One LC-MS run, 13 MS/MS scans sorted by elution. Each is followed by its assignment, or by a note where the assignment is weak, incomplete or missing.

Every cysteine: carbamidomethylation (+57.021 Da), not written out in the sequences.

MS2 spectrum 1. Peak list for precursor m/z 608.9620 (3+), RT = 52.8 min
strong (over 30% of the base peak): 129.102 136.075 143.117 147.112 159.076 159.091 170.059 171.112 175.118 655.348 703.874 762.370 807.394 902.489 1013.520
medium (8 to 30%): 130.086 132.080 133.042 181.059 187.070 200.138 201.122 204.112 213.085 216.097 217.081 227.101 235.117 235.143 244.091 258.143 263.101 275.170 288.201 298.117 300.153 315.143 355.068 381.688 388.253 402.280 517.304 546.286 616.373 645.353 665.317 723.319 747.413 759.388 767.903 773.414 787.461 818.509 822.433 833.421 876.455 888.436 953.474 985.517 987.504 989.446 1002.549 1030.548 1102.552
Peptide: GLPHSACPEEMVDVKR, 0.99
Ions assigned: [(133.042, "imm C(cam)"), (143.117, "a2"), (171.112, "b2"), (175.118, "y1"), (402.280, "y3"), (517.304, "y4"), (616.373, "y5"), (723.319, "b7"), (747.413, "y6"), (876.455, "y7"), (1102.552, "y9")]
Further peaks fit a co-eluting peptide: WQDAQTVLQK, charge 2, m/z 608.82; its peaks: y1 147.112, y2 275.170, b2 315.143, y3 388.253, y7 787.461, y8 902.489, y9 1030.548

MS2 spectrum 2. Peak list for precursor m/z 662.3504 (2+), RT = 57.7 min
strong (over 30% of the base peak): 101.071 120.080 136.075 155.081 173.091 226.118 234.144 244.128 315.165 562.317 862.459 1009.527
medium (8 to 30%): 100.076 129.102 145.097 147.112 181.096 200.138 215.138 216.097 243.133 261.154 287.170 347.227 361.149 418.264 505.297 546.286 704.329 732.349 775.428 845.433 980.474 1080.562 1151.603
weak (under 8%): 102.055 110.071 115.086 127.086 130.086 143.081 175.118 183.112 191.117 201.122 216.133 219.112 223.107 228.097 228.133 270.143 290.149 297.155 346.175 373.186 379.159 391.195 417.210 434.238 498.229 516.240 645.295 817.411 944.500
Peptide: ATAAFSNVGSAISK, 0.99
Ions assigned: [(115.086, "int AA-CO"), (120.080, "imm F"), (129.102, "y1-H2O"), (130.086, "y1-NH3"), (143.081, "int AA"), (145.097, "a2"), (147.112, "y1"), (155.081, "b2-H2O"), (173.091, "b2"), (183.112, "int IS-H2O"), (191.117, "int AF-CO"), (201.122, "int IS"), (216.097, "int GSA"), (216.133, "a3"), (219.112, "int AF"), (226.118, "b3-H2O"), (234.144, "y2"), (244.128, "b3"), (287.170, "a4"), (290.149, "int AAF"), (297.155, "b4-H2O"), (315.165, "b4"), (347.227, "y3"), (391.195, "int TAAF"), (418.264, "y4"), (505.297, "y5"), (562.317, "y6"), (645.295, "b7-H2O"), (775.428, "y8"), (845.433, "y9-NH3"), (862.459, "y9"), (1009.527, "y10"), (1080.562, "y11"), (1151.603, "y12")]

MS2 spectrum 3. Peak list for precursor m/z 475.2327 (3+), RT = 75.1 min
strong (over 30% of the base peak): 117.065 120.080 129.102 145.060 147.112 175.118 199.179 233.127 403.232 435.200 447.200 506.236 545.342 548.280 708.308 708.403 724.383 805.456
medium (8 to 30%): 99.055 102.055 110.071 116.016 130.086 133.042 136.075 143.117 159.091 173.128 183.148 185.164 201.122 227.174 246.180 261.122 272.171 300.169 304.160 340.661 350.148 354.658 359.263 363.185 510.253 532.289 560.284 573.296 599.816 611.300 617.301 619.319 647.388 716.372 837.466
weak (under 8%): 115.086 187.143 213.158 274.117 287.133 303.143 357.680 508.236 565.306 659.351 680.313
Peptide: YRLDCPLAMER, 0.99
Ions assigned: [(102.055, "imm E"), (133.042, "imm C(cam)"), (136.075, "imm Y"), (175.118, "y1"), (287.133, "y2-NH3"), (303.143, "b2-NH3"), (304.160, "y2"), (354.658, "b5++"), (435.200, "y3"), (506.236, "y4"), (548.280, "b4"), (619.319, "y5"), (680.313, "a5"), (708.308, "b5"), (716.372, "y6")]

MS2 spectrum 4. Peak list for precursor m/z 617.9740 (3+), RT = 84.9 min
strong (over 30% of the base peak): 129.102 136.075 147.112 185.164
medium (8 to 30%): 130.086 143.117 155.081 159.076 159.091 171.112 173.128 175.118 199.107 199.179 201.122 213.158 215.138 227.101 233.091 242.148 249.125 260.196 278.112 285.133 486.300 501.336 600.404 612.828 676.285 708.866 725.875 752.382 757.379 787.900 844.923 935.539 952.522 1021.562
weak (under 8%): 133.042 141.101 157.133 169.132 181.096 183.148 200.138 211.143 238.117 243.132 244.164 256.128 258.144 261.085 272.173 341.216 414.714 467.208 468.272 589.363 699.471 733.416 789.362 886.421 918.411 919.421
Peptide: YNASSQRVDELEEALK, 0.90
Ions assigned: [(129.102, "y1-H2O"), (130.086, "y1-NH3"), (136.075, "imm Y"), (147.112, "y1"), (260.196, "y2"), (261.085, "b2-NH3"), (278.112, "b2"), (708.866, "y12++"), (752.382, "y13++"), (787.900, "y14++"), (789.362, "b7-H2O"), (844.923, "y15++")]

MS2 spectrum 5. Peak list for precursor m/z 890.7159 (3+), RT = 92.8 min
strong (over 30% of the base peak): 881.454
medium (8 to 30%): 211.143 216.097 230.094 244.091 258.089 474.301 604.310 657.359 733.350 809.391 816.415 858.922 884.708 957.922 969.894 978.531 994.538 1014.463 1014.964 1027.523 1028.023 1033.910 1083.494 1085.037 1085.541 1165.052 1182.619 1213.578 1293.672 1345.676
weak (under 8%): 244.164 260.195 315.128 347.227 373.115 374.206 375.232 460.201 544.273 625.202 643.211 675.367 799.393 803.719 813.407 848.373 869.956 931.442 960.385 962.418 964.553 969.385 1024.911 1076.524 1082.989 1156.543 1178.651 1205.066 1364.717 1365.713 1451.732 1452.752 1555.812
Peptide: EDCTHINFRGEYWNDEPCSLK, 0.90
Ions assigned: [(260.195, "y2"), (347.227, "y3"), (604.310, "y5"), (625.202, "b5-H2O"), (643.211, "b5"), (733.350, "y6"), (848.373, "y7"), (884.708, "p-H2O+++"), (957.922, "y15++"), (960.385, "b15-H2O++"), (962.418, "y8"), (969.385, "b15++"), (969.894, "b15++ M+1"), (1014.463, "y16++"), (1014.964, "y16++ M+1"), (1024.911, "b16-H2O++"), (1033.910, "b16++"), (1082.989, "y17++"), (1083.494, "y17++ M+1")]

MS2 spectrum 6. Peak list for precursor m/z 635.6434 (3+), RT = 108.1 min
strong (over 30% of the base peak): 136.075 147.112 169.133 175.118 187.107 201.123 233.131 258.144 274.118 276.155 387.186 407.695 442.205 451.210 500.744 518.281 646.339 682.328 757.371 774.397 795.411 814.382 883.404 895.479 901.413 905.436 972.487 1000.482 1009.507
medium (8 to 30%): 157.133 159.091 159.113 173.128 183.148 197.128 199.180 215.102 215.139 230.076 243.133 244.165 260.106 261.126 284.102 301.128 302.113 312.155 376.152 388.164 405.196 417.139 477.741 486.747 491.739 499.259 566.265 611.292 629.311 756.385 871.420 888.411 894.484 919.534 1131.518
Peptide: YHRELDSVMQQLEEK, 0.99
Ions assigned: [(136.075, "imm Y"), (147.112, "y1"), (159.113, "int SV-CO"), (187.107, "int SV"), (215.139, "int EL-CO"), (243.133, "int EL"), (258.144, "y2-H2O"), (260.106, "int MQ"), (276.155, "y2"), (301.128, "b2"), (387.186, "y3-H2O"), (388.164, "int MQQ"), (405.196, "y3"), (407.695, "b6++"), (442.205, "b7-H2O++"), (451.210, "b7++"), (491.739, "b8-H2O++"), (500.744, "b8++"), (518.281, "y4"), (566.265, "b9++"), (629.311, "y5-NH3"), (646.339, "y5"), (682.328, "b5-NH3"), (756.385, "y6-H2O"), (757.371, "y6-NH3"), (774.397, "y6"), (814.382, "b6"), (871.420, "y14++"), (883.404, "b7-H2O"), (888.411, "y7-NH3"), (901.413, "b7"), (905.436, "y7"), (972.487, "a8"), (1000.482, "b8"), (1131.518, "b9")]

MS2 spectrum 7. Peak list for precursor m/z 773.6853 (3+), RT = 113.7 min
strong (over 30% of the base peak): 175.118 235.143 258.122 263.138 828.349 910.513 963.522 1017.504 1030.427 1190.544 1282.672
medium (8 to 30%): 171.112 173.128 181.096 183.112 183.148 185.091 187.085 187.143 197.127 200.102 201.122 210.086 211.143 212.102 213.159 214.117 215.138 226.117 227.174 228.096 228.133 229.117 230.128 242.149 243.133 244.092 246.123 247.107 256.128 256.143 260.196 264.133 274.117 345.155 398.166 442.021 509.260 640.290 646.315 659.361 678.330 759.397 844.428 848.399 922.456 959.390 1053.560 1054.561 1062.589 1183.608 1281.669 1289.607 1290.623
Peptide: YVIHEFEGTGGVAMGMYNTDK, 0.90
Ions assigned: [(214.117, "int GGV"), (228.133, "int GVA"), (235.143, "a2"), (263.138, "b2"), (640.290, "y5"), (828.349, "y7"), (959.390, "y8"), (1030.427, "y9"), (1190.544, "b11"), (1289.607, "b12")]

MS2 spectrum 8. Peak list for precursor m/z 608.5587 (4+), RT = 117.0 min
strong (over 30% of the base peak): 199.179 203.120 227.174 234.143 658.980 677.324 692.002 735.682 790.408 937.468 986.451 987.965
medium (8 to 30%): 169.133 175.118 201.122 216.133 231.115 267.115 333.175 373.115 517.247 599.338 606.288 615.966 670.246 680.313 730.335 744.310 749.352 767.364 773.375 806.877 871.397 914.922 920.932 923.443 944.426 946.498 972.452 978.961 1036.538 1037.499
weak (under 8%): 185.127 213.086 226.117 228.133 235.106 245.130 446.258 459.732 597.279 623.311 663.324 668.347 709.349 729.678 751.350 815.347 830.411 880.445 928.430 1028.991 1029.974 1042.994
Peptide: LLMVEGELERVEDRAEQAESK, 0.99
Ions assigned: [(199.179, "a2"), (203.120, "int MV-CO"), (216.133, "y2-H2O"), (227.174, "b2"), (231.115, "int MV"), (234.143, "y2"), (245.130, "int LM"), (459.732, "y8++"), (517.247, "y9++"), (615.966, "y16+++"), (658.980, "y17+++"), (692.002, "y18+++"), (709.349, "y12++"), (735.682, "y19+++"), (773.375, "y20+++"), (830.411, "y14++"), (923.443, "y16++"), (978.961, "y17-H2O++"), (987.965, "y17++"), (1028.991, "y18-NH3++"), (1037.499, "y18++")]

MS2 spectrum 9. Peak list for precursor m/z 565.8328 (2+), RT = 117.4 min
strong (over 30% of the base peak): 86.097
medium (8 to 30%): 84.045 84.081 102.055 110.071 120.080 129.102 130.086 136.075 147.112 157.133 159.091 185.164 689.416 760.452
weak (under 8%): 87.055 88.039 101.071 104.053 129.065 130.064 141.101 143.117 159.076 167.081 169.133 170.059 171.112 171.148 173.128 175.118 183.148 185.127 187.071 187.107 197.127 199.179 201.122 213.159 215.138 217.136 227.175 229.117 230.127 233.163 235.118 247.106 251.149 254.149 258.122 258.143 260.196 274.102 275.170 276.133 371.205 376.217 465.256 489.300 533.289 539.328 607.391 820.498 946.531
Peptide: AIWASLLTQK, 0.99
Ions assigned: [(84.045, "imm Q-NH3"), (84.081, "imm K-NH3"), (86.097, "imm L/I"), (101.071, "imm Q"), (129.102, "y1-H2O"), (130.086, "y1-NH3"), (147.112, "y1"), (157.133, "a2"), (159.076, "int AS"), (159.091, "imm W"), (173.128, "int SL-CO"), (185.127, "b2"), (197.127, "int LT-H2O"), (199.179, "int LL-CO"), (201.122, "int SL"), (215.138, "int LT"), (227.175, "int LL"), (230.127, "int WA-CO"), (258.122, "int WA"), (258.143, "y2-NH3"), (275.170, "y2"), (371.205, "b3"), (376.217, "y3"), (465.256, "y8-NH3++"), (489.300, "y4"), (689.416, "y6"), (760.452, "y7"), (946.531, "y8")]

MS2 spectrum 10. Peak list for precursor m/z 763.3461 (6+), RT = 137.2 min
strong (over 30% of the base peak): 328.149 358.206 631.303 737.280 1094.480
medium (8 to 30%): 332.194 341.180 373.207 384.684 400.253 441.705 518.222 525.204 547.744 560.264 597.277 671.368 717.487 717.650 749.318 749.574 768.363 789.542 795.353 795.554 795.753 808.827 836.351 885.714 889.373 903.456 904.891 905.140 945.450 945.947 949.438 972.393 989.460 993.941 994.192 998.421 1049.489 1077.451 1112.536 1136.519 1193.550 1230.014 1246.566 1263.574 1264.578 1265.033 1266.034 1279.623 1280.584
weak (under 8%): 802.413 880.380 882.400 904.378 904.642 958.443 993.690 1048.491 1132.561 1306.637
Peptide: YLPTEPGEYAIHVTCDEEDIEHSPFMAHIVPDNHASDPNK, 0.60
Ions assigned: [(328.149, "int PTE"), (341.180, "y3-NH3"), (358.206, "y3"), (384.684, "y7++"), (441.705, "y8++"), (518.222, "int PGEYA"), (547.744, "y10++"), (560.264, "y5"), (597.277, "y11++"), (631.303, "y6"), (768.363, "y7"), (882.400, "y8"), (945.450, "y17++"), (945.947, "y17++ M+1"), (1048.491, "y19-H2O++"), (1077.451, "y10-NH3"), (1094.480, "y10"), (1193.550, "y11"), (1306.637, "y12")]

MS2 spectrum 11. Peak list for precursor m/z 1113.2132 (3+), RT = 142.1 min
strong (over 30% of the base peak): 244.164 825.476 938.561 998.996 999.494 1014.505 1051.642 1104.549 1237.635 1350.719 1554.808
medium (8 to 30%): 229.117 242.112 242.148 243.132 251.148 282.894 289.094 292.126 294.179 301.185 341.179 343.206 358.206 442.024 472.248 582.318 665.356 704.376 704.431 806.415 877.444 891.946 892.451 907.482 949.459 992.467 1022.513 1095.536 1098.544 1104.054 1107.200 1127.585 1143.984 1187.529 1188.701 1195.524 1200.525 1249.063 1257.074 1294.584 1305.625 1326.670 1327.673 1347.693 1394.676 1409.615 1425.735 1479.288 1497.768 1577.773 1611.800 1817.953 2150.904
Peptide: CQGGNNAGHTVVVDSVEYDFHLLPSGIINPK, 0.90
Ions assigned: [(242.112, "int PSG"), (244.164, "y2"), (289.094, "b2"), (341.179, "y3-NH3"), (358.206, "y3"), (582.318, "int PSGIIN"), (825.476, "y8"), (938.561, "y9"), (1022.513, "y18++"), (1051.642, "y10"), (1107.200, "p-H2O+++"), (1143.984, "b21++"), (1188.701, "y11"), (1195.524, "b12"), (1200.525, "b22++"), (1257.074, "b23++"), (1294.584, "b13"), (1409.615, "b14")]

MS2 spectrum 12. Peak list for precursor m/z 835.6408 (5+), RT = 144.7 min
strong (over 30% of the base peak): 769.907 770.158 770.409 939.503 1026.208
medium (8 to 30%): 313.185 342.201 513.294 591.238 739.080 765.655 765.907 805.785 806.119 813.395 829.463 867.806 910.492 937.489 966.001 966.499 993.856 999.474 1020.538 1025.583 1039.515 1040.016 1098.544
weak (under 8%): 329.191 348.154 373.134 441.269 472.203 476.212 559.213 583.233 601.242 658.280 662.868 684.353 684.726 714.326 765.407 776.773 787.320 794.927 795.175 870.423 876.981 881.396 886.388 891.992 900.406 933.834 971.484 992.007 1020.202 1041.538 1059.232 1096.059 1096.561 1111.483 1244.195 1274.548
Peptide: LVEVDQEWVPYSQDASLYLRPTFIGIEPSLGVSRPGR, 0.99
Ions assigned: [(329.191, "y3"), (342.201, "b3"), (348.154, "int PYS"), (373.134, "int DQE"), (441.269, "b4"), (472.203, "int EVDQ"), (476.212, "int PYSQ"), (513.294, "y10++"), (559.213, "int DQEW"), (591.238, "int PYSQD"), (662.868, "y13++"), (684.353, "b6"), (684.726, "y19+++"), (739.080, "y20+++"), (776.773, "y21+++"), (805.785, "y22+++"), (806.119, "y22+++ M+1"), (813.395, "b7"), (829.463, "y23+++"), (867.806, "y24+++"), (891.992, "y17++"), (910.492, "y25+++"), (939.503, "y26+++"), (971.484, "a8"), (993.856, "y27+++"), (999.474, "b8"), (1025.583, "y10"), (1026.208, "y28+++"), (1059.232, "y29+++"), (1098.544, "b9")]

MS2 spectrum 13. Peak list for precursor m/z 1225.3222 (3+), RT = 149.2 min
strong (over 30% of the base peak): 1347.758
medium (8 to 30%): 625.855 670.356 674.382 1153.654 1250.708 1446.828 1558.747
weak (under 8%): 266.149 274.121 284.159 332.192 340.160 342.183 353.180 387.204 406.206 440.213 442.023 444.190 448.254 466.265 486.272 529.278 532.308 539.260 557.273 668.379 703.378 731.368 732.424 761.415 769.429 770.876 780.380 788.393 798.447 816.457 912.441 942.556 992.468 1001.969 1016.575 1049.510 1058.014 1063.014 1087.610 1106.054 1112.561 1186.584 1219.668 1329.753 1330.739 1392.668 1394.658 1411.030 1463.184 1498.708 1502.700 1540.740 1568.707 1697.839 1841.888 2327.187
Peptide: SKWDITGPGGLDMTVPSVCLIVPPPNPLSISLANK, 0.90
Ions assigned: [(266.149, "int VPS-H2O"), (274.121, "int CL"), (284.159, "int VPS"), (332.192, "y3"), (387.204, "int CLI"), (406.206, "int PPPN"), (440.213, "int PGGLD"), (444.190, "int PSVC"), (486.272, "int VCLI"), (532.308, "y5"), (557.273, "int PSVCL"), (625.855, "y12++"), (670.356, "int PSVCLI"), (674.382, "y13++"), (703.378, "a6"), (731.368, "b6"), (732.424, "y7"), (770.876, "b15-H2O++"), (788.393, "b7"), (912.441, "b18-H2O++"), (942.556, "y9"), (992.468, "b19-H2O++"), (1049.510, "b20-NH3++"), (1058.014, "b20++"), (1106.054, "b21-NH3++"), (1112.561, "b11"), (1153.654, "y11"), (1250.708, "y12"), (1329.753, "y13-H2O"), (1330.739, "y13-NH3"), (1347.758, "y13"), (1446.828, "y14"), (1540.740, "b15-H2O"), (1558.747, "b15"), (1841.888, "b18"), (2327.187, "b22")]

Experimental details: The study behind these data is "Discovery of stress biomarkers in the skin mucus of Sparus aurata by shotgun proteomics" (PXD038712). Sampled organism(s): Sparus aurata. Recorded for this sample: material: skin mucus; treatment: hypoxia. Enzyme used for proteolysis: trypsin. Measurements were performed with Q Exactive as the instrument.